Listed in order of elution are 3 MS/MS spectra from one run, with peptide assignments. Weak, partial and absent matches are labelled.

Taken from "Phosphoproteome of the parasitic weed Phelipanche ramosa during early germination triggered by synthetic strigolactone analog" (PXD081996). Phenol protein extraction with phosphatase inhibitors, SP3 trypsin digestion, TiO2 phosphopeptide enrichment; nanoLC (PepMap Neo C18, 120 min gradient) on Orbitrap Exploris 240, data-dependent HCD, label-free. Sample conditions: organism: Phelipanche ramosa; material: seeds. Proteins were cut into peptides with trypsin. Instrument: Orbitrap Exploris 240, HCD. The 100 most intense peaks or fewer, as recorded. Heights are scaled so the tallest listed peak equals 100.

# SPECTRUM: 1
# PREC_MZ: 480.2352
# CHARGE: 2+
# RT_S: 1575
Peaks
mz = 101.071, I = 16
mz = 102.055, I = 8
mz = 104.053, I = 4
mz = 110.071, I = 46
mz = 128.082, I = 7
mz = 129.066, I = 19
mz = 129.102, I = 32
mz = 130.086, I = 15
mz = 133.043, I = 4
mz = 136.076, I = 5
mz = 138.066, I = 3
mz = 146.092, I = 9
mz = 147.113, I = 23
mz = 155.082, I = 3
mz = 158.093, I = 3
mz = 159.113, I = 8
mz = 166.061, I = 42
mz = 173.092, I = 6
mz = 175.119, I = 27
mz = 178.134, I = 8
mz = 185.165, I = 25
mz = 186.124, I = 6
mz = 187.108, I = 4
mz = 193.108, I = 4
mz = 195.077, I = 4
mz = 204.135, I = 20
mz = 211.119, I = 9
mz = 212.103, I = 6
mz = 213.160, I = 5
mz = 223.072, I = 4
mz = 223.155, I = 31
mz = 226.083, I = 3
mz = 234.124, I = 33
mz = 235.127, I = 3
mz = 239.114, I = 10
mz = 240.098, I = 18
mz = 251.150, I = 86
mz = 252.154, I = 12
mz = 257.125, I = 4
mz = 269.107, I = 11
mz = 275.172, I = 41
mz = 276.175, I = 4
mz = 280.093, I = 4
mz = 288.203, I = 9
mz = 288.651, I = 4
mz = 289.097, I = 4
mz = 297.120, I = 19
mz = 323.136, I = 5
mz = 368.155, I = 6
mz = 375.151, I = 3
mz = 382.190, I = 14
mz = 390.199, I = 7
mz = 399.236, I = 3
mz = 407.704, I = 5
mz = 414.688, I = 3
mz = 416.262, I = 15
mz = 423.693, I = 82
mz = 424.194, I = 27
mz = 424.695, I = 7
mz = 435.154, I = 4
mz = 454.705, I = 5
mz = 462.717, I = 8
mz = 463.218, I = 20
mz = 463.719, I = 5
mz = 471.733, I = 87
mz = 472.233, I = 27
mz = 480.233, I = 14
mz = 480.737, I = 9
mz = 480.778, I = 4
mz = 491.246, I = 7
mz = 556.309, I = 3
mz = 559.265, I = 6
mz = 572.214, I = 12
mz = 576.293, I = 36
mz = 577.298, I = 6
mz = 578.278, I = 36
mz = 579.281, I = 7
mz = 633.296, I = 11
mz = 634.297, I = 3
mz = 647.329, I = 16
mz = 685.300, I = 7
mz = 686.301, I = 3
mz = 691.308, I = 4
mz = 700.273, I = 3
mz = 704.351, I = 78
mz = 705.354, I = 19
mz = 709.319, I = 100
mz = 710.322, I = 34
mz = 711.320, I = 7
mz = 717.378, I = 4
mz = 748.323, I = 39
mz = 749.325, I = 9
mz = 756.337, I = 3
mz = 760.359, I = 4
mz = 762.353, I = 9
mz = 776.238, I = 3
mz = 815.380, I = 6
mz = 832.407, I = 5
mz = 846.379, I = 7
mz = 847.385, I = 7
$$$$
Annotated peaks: y1 = 147.113, y2 = 204.135, y3 = 275.172, y4 = 390.199, y5 = 491.246, y7 = 709.319, y8 = 846.379, y8^2 = 423.693, b2 = 251.150, b6 = 685.300, b7 = 756.337, y1-18 = 129.102, y1-17 = 130.086, y2-18 = 186.124, y2-17 = 187.108, y7-18 = 691.308, y8-18^2 = 414.688, a2 = 223.155, p^2 = 480.233, internal-M[Oxidation]ATD = 435.154, imm M = 104.053, imm H = 110.071, b2 iso1 = 252.154, y3 iso1 = 276.175, y8^2 iso1 = 424.194, y8^2 iso2 = 424.695, p^2 iso1 = 480.737, b6 iso1 = 686.301, y7 iso1 = 710.322, y7 iso2 = 711.320
Shortlist:
- LHM[Oxidation]ATDAGK	98%
Calculated monoisotopic mass: 958.4542 Da | Error: +1.7 ppm | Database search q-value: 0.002 | Residues whose order the peaks leave open: M3-A4

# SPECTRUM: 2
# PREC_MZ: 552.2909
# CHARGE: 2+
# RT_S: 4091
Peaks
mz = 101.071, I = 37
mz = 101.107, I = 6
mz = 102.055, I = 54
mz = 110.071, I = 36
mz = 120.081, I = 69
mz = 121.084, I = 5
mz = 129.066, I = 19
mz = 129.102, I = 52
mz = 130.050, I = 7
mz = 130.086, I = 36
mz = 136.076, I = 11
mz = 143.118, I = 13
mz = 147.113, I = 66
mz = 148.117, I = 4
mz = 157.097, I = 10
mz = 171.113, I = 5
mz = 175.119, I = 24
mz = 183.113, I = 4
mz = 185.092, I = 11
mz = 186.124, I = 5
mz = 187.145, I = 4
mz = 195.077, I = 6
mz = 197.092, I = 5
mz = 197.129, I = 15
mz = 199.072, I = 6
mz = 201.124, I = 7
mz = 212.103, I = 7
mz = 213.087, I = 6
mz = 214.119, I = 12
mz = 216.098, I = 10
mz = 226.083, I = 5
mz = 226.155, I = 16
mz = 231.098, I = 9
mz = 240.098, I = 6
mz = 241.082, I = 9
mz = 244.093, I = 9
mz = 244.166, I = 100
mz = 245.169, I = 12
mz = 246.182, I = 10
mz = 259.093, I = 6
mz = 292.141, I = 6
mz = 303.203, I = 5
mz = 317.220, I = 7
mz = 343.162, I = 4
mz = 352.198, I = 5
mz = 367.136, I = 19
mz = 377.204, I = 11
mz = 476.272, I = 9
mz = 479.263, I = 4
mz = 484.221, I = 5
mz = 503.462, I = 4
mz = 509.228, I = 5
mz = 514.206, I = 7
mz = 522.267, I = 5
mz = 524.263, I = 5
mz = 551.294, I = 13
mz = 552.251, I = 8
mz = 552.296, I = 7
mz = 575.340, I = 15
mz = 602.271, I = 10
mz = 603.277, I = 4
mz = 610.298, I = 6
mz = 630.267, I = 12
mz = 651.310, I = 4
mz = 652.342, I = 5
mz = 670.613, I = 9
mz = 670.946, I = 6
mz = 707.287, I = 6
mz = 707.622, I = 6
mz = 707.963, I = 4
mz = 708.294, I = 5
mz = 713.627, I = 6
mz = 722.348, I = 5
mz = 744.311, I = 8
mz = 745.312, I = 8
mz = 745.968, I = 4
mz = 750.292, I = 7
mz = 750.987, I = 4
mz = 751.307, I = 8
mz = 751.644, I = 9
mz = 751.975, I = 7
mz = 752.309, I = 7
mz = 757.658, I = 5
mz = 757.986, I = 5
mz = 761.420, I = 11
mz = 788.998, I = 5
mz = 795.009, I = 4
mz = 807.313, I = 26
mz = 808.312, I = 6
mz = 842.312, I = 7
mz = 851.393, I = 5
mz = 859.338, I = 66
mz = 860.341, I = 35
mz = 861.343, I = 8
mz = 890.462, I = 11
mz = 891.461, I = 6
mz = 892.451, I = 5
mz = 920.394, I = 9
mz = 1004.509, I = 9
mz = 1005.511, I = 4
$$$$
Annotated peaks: y1 = 147.113, y3 = 377.204, y4 = 476.272, y5 = 575.340, y6 = 761.420, y7 = 890.462, y8 = 1004.509, b2 = 214.119, b3 = 343.162, y1-18 = 129.102, y1-17 = 130.086, b2-17 = 197.092, b5-18 = 610.298, a2 = 186.124, imm K = 101.107, imm E = 102.055, y1 iso1 = 148.117, y7 iso1 = 891.461, y8 iso1 = 1005.511
Shortlist:
- VNEWVVTEK	95%
Calculated monoisotopic mass: 1102.5659 Da | Error: +1.2 ppm | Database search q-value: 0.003 | Residues whose order the peaks leave open: T7-E8

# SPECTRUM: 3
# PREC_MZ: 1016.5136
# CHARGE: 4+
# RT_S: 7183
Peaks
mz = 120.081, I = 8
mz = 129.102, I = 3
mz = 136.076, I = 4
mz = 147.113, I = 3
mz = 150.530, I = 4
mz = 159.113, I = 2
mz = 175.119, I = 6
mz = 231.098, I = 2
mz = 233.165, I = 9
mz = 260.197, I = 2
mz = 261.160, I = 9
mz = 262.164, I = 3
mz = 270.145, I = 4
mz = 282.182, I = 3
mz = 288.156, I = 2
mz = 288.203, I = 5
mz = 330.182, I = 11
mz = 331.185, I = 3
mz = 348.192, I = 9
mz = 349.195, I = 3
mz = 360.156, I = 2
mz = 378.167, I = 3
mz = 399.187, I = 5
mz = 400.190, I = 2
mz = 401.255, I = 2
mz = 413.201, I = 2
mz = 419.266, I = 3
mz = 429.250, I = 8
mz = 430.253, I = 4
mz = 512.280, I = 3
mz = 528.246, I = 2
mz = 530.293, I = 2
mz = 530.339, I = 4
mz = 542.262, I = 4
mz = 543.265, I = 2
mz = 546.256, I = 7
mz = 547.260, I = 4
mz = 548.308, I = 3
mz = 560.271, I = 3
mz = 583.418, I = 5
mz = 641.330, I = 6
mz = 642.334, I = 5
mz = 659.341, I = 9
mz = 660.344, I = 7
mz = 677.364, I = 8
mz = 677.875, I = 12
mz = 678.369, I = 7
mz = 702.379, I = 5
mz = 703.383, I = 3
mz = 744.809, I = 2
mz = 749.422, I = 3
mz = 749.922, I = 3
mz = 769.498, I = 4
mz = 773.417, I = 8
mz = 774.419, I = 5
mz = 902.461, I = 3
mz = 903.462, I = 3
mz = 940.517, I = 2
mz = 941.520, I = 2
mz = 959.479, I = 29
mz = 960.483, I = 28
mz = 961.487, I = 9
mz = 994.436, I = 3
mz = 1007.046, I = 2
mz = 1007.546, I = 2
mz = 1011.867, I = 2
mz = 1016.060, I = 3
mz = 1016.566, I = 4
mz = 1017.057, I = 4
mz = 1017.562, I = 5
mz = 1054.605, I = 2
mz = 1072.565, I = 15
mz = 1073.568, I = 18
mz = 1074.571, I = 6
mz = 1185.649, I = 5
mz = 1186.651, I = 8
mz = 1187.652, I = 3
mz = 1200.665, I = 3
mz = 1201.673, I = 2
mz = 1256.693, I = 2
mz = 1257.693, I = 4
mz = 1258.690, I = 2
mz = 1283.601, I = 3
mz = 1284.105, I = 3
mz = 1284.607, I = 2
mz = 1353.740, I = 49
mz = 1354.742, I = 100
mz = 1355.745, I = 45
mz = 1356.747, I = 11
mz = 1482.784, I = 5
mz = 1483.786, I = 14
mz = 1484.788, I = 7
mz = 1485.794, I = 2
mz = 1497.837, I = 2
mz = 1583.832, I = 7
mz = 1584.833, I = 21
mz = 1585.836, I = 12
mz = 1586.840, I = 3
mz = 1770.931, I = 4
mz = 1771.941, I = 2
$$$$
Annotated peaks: -
Shortlist: none found